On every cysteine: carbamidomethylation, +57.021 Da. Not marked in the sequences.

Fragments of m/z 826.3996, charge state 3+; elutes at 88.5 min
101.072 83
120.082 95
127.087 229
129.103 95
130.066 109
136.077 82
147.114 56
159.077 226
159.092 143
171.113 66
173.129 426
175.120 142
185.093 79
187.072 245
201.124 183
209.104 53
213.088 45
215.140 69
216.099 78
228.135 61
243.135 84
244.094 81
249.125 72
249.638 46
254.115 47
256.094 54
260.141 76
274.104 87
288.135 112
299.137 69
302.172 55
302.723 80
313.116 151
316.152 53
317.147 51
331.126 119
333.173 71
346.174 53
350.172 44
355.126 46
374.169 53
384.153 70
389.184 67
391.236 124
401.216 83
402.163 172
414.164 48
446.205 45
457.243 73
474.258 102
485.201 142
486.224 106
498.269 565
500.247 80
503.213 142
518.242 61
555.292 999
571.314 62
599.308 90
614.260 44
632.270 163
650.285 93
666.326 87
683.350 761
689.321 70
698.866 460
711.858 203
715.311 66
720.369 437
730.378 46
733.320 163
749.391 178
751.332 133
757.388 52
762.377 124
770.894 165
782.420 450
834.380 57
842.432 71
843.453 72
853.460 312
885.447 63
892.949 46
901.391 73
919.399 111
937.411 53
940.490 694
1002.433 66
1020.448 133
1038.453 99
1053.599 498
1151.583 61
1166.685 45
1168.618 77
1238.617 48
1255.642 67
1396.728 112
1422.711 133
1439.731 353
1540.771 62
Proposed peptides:
#1 DASGATFTWTPSSGK[Carbamyl]SAVQGPPER (confidence 99%)
PTMs: carbamylation on K15
Share of listed intensity explained: 67%
Measured neutral mass: 2476.177 Da
Interpreted peaks:
101.072	imm. Q
120.082	imm. F
159.077	a2
159.092	imm. W
171.113	int(AV)
175.120	y1
185.093	int(PS)
187.072	b2
216.099	int(ASG)
228.135	int(VQ)
249.125	int(TF)
249.638	y4^2
256.094	b3-18
260.141	int(TW-28)
274.104	b3
288.135	int(TW)
313.116	b4-18
317.147	int(SGAT)
331.126	b4
333.173	y6-18^2
350.172	int(TFT)
374.169	a5
384.153	b5-18
389.184	int(TWT)
401.216	y3
402.163	b5
485.201	b6-18
498.269	y4
500.247	int(PSSGK[Carbamyl])
503.213	b6
555.292	y5
632.270	b7-18
650.285	b7
666.326	y6-17
683.350	y6
711.858	y14-17^2
720.369	y14^2
733.320	b8-18
751.332	b8
762.377	y15-17^2
770.894	y15^2
782.420	y7
853.460	y8
919.399	b9-18
937.411	b9
940.490	y9
1020.448	b10-18
1038.453	b10
1151.583	y11-17
1168.618	y11
1238.617	y12-17
1255.642	y12
1422.711	y14-17
1439.731	y14
1540.771	y15

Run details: Sample source (organism): Homo sapiens. The sample: material: saliva; clinical group: healthy. Peptides were produced with trypsin as the protease. Fragmentation: HCD.